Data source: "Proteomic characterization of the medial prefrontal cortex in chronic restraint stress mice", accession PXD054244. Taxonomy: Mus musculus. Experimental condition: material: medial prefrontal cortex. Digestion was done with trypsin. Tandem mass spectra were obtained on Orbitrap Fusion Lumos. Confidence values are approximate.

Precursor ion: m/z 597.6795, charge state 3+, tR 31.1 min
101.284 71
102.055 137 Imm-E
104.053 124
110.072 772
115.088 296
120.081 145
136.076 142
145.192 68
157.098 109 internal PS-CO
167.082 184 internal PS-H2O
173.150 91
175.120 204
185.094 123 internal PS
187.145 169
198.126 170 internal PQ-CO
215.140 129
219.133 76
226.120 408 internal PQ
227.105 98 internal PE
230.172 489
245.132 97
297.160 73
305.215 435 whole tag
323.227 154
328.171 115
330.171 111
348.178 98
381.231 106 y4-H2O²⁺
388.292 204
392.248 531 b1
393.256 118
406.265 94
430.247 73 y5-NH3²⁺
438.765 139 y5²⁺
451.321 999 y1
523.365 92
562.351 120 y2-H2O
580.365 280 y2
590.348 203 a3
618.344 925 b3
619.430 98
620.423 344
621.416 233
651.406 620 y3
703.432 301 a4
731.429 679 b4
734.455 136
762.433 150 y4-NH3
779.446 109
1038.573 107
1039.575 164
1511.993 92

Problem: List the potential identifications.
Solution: [TMTpro]-SPELPSPQAEK[TMTpro]
Confidence: 99%
Lower-ranked matches: none

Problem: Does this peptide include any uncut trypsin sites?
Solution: None present.

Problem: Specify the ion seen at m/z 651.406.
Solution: The annotation at m/z 651.406 is y3, which stands for the last 3 residues (AEK), charge 1+.